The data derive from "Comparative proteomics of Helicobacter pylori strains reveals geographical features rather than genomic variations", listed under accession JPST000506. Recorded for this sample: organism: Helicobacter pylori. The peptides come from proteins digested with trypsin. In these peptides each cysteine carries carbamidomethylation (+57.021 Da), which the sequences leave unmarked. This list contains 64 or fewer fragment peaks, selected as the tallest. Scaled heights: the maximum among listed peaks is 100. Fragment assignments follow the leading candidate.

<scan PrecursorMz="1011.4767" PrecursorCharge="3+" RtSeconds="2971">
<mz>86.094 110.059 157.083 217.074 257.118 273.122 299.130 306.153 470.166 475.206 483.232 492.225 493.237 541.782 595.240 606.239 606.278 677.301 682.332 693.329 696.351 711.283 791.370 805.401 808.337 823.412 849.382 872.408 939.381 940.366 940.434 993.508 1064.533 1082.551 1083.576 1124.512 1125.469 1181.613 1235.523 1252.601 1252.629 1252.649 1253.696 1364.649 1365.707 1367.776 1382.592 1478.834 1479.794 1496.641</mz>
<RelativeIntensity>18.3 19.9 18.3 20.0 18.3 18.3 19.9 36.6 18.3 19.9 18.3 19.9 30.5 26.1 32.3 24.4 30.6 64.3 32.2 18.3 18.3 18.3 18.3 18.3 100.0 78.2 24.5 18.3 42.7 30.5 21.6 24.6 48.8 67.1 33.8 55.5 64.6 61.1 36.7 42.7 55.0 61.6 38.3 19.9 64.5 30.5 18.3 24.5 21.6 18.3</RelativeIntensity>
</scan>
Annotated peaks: 808.34 is y6, 823.41 is b8, 1082.55 is b11, 1365.71 is b14, 677.30 is y5, 1252.65 is b13, 1181.61 is b12, 1124.51 is y9, 1064.53 is b11-H2O, 939.38 is y7, 1235.52 is y10-NH3, 306.15 is y2, 606.28 is y4, 541.78 is b11 2+, 993.51 is b10-H2O, 1478.83 is b15, 475.21 is y3-NH3, 492.23 is y3, 1364.65 is y25-H2O 2+, 86.09 is imm(L/I), 805.40 is b8-H2O, 1496.64 is y12
Interpretation: GVELSSHLTSAVALIGDEQNAMMANWMR via the M+1 peak
Confidence in the match: 0.90
Precursor neutral mass: 3031.408 Da (M+1 peak)
Residues the ladder does not order: G1-L8, T9-A11, D17-Q19, N20-A21, M27-R28